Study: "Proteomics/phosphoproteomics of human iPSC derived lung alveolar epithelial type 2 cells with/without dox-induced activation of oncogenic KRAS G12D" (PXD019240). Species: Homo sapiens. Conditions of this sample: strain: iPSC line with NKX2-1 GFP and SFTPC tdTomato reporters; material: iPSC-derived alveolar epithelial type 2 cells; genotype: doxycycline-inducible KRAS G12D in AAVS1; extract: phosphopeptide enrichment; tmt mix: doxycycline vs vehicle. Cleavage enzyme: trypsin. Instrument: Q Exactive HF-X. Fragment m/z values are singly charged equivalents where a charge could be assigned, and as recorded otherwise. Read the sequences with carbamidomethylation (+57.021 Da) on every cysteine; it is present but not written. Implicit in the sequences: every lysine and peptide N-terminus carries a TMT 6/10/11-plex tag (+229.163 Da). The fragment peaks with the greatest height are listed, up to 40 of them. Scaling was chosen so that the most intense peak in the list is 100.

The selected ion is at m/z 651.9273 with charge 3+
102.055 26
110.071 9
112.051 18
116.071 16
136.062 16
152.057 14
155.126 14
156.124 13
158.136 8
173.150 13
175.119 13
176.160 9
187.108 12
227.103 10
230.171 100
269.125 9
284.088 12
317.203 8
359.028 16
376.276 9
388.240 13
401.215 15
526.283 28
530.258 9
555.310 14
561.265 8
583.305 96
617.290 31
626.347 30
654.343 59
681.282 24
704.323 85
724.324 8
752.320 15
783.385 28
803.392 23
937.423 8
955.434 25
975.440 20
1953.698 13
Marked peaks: 116.07 = y1 +P | 401.22 = y3 +RE | 530.26 = y4 +E | 617.29 = y5 +S | 704.32 = y6 +S | 803.39 = y7 +V | 975.44 = y9 +GD | 317.20 = b1 +S | 388.24 = b2 +A | 227.10 = y2-H2O | 681.28 = b5-H3PO4 | 752.32 = b6-H3PO4 | 102.06 = immonium E | 230.17 = tag ion
Sequence: SAS[Phospho]S[Phospho]GAEGDVSSEREP (prob. 0.99)
Theoretical neutral mass: 1952.7605 Da
Matched intensity: 44%
Backbone bonds with an ion: 9 of 15
Protein: D-aminoacyl-tRNA deacylase 1 (DTD1, Q8TEA8)
Organism: Homo sapiens
Precursor neutral mass: 1952.760 Da